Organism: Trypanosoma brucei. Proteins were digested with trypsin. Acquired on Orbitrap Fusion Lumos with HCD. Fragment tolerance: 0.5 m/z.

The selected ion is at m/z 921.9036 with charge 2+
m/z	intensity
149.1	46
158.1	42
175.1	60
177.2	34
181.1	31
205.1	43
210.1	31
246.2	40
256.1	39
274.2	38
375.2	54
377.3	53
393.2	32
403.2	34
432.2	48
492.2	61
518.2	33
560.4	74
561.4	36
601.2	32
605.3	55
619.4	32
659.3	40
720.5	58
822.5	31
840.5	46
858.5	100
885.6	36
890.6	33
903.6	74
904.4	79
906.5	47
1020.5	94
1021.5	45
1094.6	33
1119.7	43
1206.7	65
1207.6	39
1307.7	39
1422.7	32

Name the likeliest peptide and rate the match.
ESGFDTSVNADDIDTEK (confidence 99%)

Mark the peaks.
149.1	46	unknown
158.1	42	unknown
175.1	60	unknown
177.2	34	unknown
181.1	31	unknown
205.1	43	unknown
210.1	31	unknown
246.2	40	a3
256.1	39	b3-H2O
274.2	38	b3
375.2	54	unknown
377.3	53	y3
393.2	32	unknown
403.2	34	b4-H2O
432.2	48	unknown
492.2	61	y4
518.2	33	b5-H2O
560.4	74	y10^2
561.4	36	unknown
601.2	32	unknown
605.3	55	y5
619.4	32	unknown
659.3	40	unknown
720.5	58	y6
822.5	31	unknown
840.5	46	unknown
858.5	100	unknown
885.6	36	unknown
890.6	33	unknown
903.6	74	unknown
904.4	79	unknown
906.5	47	y8
1020.5	94	y9
1021.5	45	y9 13C
1094.6	33	unknown
1119.7	43	y10
1206.7	65	y11
1207.6	39	y11 13C
1307.7	39	y12
1422.7	32	y13

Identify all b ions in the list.
b3.

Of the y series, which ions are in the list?
y3, y4, y5, y6, y8, y9, y10, y11, y12 and y13.

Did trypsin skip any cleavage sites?
No missed cleavages.

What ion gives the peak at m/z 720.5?
That's y6 at m/z 720.5, in other words the last 6 residues (DIDTEK), charge 1+.